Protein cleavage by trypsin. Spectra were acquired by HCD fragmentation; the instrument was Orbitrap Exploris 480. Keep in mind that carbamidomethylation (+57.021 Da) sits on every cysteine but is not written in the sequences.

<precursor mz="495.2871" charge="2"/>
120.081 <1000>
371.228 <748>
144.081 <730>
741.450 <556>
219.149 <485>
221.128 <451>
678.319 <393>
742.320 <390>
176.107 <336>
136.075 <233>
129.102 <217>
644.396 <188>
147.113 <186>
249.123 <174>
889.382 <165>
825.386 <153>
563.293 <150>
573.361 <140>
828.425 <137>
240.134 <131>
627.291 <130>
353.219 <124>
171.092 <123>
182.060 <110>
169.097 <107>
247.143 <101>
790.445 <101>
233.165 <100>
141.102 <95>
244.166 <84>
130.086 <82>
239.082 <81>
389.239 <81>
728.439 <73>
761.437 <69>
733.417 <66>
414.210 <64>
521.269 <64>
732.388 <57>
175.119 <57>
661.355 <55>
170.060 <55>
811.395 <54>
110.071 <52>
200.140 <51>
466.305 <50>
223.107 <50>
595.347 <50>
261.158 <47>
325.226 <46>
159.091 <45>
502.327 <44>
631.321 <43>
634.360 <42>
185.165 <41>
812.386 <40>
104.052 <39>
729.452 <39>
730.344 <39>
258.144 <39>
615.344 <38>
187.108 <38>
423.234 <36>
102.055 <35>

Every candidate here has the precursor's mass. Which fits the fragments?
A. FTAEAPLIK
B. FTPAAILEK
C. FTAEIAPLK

B
Matches (b and y ions) = 4 for A, 8 for B and 4 for C.

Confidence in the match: 0.99
Peak labels: 147.113 (y1) | 389.239 (y3) | 502.327 (y4) | 573.361 (y5) | 644.396 (y6) | 741.450 (y7) | 371.228 (y7 2+) | 249.123 (b2) | 129.102 (y1-H2O) | 130.086 (y1-NH3) | 258.144 (y2-H2O) | 221.128 (a2) | 240.134 (int(PAA)) | 353.219 (int(PAAI)) | 466.305 (int(PAAIL)) | 595.347 (int(PAAILE)) | 102.055 (imm E) | 120.081 (imm F)
Likely co-fragmented peptide: VFDGM[Oxidation]TFR (2+), giving 175.119 (y1) | 247.143 (b2) | 423.234 (y3) | 627.291 (y5) | 742.320 (y6) | 889.382 (y7)